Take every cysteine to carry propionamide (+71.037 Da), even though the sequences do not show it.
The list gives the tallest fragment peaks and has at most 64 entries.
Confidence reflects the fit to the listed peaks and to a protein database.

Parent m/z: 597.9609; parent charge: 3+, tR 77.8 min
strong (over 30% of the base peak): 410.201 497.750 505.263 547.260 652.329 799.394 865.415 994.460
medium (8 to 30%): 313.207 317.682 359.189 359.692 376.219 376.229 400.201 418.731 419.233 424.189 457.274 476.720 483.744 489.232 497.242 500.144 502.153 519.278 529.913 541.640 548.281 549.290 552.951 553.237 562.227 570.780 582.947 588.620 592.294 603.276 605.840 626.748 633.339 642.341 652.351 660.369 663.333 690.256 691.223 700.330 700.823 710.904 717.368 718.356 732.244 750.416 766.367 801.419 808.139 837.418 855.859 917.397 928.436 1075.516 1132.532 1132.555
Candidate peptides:
* QLAD(-18.01)HLGFEFFEASAK | 0.80
Precursor neutral mass: 1790.861 Da
What each peak is: 376.219 y4+, 505.263 y5+ +E, 652.329 y6+ +F, 799.394 y7+ +F, 400.201 y7++, 928.436 y8+ +E, 1075.516 y9+ +F, 1132.532 y10+ +G, 410.201 b4+, 547.260 b5+ +H, 717.368 b7+ +LG, 359.189 b7++, 497.242 b9++ +FE, 570.780 b10++ +F, 642.341 b6-H2O+, 700.330 b7-NH3+, 592.294 precursor-NH3+++, 424.189 internal-FEF

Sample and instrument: Sample species: Homo sapiens. Conditions of this sample: material: cerebral cortex; clinical group: chronic traumatic encephalopathy; extract: sarkosyl-insoluble fraction. Proteolytic enzyme: trypsin. For these measurements the instrument was timsTOF Pro.